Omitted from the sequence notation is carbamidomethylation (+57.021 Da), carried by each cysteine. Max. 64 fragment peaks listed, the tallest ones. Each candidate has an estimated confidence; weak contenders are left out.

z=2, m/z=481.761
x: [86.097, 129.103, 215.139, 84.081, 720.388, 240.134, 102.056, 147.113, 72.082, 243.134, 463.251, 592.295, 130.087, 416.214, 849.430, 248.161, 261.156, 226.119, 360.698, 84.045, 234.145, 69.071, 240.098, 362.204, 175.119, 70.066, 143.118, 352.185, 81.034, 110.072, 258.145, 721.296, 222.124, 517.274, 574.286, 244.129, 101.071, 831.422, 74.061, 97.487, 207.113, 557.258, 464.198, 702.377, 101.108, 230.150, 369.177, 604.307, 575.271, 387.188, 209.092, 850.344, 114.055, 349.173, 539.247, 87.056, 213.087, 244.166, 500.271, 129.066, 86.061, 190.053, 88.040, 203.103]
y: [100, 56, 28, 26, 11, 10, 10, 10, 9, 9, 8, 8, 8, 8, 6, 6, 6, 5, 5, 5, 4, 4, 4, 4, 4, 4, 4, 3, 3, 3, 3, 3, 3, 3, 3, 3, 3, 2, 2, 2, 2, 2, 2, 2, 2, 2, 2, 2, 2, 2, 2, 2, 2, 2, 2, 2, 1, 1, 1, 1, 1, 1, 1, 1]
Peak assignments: 147.113 y1, 261.156 y2, 362.204 y3, 463.251 y4, 592.295 y5, 720.388 y6, 360.698 y6(2+), 243.134 b2, 500.271 b4, 129.103 y1-H2O, 130.087 y1-NH3, 244.129 y2-NH3, 574.286 y5-H2O, 575.271 y5-NH3, 352.185 y6-NH3(2+), 102.056 a1, 215.139 a2, 203.103 internal TT, 230.150 internal KE-CO, 240.134 internal KE-H2O, 258.145 internal KE, 74.061 immonium T, 84.045 immonium E-H2O, 84.081 immonium K-NH3, 86.097 immonium L/I, 87.056 immonium N, 101.108 immonium K
Matches: {"ELKETTNK": "95%"}
Calculated mass: 961.5080 Da
Matched intensity: 75%
Cleavages seen: 6 of 7
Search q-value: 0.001
Observed mass: 961.507 Da

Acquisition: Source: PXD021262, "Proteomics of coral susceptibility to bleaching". Sample conditions: organism: Montipora capitata; material: coral tissue and skeletal matrix. The protein sample was treated with trypsin for digestion. The fragmentation method was HCD, and the measurements were made on Q Exactive.